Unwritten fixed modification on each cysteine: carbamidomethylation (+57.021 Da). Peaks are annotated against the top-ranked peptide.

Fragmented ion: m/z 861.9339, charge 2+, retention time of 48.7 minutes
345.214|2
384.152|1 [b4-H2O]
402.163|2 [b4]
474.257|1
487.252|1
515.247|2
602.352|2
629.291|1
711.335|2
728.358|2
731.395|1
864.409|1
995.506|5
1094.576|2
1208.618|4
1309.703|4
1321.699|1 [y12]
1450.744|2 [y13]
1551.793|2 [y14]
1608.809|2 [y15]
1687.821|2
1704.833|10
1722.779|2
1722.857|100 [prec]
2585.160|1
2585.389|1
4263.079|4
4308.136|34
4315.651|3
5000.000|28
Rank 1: NGTENTSSNLTVTTKR 90%
Molecular formula: C68H119N23O29
Calculated mass: 1721.8544 Da
Explained intensity: 49%
Backbone bonds with an ion: 4 of 15
Measured neutral mass: 1721.853 Da

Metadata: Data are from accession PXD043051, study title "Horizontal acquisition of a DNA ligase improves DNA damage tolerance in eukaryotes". The origin of the sample is Adineta vaga. Peptides were generated by digestion with trypsin. Instrument of acquisition: timsTOF Pro.